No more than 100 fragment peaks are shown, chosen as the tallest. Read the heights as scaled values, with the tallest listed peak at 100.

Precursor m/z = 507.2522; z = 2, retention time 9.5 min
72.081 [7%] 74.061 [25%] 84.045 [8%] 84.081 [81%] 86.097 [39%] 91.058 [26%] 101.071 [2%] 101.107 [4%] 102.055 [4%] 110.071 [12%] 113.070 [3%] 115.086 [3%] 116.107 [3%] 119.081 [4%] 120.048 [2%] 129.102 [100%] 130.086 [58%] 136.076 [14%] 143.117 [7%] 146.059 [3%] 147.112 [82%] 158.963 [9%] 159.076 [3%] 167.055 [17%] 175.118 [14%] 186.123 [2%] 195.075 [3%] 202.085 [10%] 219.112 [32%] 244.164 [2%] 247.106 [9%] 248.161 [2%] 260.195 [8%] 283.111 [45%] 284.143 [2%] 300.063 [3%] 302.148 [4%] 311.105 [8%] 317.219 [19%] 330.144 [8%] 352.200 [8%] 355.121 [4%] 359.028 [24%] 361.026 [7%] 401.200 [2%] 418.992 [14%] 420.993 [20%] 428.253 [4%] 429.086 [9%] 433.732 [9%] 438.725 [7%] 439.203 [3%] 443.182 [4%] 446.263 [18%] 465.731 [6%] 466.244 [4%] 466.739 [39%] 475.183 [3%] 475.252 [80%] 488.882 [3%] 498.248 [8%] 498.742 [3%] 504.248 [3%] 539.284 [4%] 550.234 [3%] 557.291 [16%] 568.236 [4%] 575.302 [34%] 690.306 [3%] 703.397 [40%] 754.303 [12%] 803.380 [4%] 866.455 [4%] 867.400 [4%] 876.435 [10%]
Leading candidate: M(+15.99)YKEEGLK, probability 0.99
Modified residues: oxidation on M1 | Formula: C44H72N10O15S | Theoretical neutral mass: 1012.4899 Da | Mass error: -0.1 ppm | Matched intensity: 67% | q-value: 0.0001 | From protein: Solute carrier family 25 member 3 (SLC25A3, Q00325) | Residues: 207-214 | Order taken from the database: none
Assignments: 84.045 -> Imm-E-H2O, 84.081 -> Imm-K-NH3, 86.097 -> Imm-L/I, 101.107 -> Imm-K, 102.055 -> Imm-E, 120.048 -> a1, 129.102 -> y1-H2O, 130.086 -> y1-NH3, 136.076 -> Imm-Y, 147.112 -> y1, 247.106 -> b2-CH4SO, 260.195 -> y2, 283.111 -> a2, 311.105 -> b2, 317.219 -> y3, 352.200 -> y6^2, 428.253 -> y4-H2O, 433.732 -> y7^2, 439.203 -> b3, 446.263 -> y4, 475.252 -> p-CH4SO^2, 498.248 -> p-H2O^2, 498.742 -> p-NH3^2, 504.248 -> b4-CH4SO, 550.234 -> b4-H2O, 557.291 -> y5-H2O, 568.236 -> b4, 575.302 -> y5, 690.306 -> b6-CH4SO, 703.397 -> y6, 754.303 -> b6, 866.455 -> y7, 867.400 -> b7

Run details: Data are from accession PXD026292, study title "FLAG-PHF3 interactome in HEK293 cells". Biological source: Homo sapiens. Conditions of this sample: strain: HEK293T; material: cells (anti-FLAG immunoprecipitate); treatment: empty vector control; time: 48 h after transfection; extract: glycine eluate, trypsin digest. The proteins were cleaved with trypsin. The instrument in this experiment was Q Exactive; ions were fragmented by HCD.